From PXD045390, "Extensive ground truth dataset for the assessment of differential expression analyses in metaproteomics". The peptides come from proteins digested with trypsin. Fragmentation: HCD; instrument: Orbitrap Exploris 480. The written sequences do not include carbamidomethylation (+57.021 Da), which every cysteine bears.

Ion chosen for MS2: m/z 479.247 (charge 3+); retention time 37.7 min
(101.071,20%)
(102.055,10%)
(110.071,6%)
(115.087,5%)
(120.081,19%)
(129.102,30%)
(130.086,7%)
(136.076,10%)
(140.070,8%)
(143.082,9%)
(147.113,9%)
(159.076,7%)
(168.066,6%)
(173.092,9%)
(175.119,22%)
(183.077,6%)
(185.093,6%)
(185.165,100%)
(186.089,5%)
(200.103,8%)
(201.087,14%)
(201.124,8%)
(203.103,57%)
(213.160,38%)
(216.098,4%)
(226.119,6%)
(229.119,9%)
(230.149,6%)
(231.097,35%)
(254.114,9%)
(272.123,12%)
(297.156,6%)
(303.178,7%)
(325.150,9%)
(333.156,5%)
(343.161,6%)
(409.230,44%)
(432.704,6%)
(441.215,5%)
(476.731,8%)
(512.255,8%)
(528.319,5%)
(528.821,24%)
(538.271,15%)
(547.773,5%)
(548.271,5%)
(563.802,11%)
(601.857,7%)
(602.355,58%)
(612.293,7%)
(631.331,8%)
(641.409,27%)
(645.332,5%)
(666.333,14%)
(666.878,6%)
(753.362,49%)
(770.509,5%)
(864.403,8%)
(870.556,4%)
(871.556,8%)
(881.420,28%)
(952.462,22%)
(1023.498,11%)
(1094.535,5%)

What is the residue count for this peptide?
It contains 13 residues.

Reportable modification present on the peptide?
No, nothing to report.

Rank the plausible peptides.
IVEAAAQSQEPHR, 0.99

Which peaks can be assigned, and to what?
175.119 [y1], 409.230 [y3], 538.271 [y4], 666.333 [y5], 753.362 [y6], 881.420 [y7], 441.215 [y7^2+], 952.462 [y8], 476.731 [y8^2+], 1023.498 [y9], 512.255 [y9^2+], 1094.535 [y10], 547.773 [y10^2+], 612.293 [y11^2+], 213.160 [b2], 864.403 [y7-NH3], 432.704 [y7-NH3^2+], 185.165 [a2], 115.087 [internal-AA-CO], 143.082 [internal-AA], 173.092 [internal-EA-CO], 183.077 [internal-EA-H2O], 200.103 [internal-AQ], 201.087 [internal-EA], 201.124 [internal-VE-CO], 216.098 [internal-QS], 229.119 [internal-VE], 254.114 [internal-EAA-H2O], 272.123 [internal-EAA], 343.161 [internal-EAAA], 101.071 [Q immonium], 102.055 [E immonium], 110.071 [H immonium], 548.271 [y10^2+ M+1]

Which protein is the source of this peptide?
Arginine--tRNA ligase (argS, B5ZMF2, Rhizobium leguminosarum), residues 507 to 519; the same sequence is also encoded elsewhere (other genes: 1).

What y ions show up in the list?
y1, y3, y4, y5, y6, y7, y8, y9, y10 and y11.

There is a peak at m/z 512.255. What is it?
That peak, m/z 512.255, is y9^2+: the last 9 residues (AAQSQEPHR), charge 2+.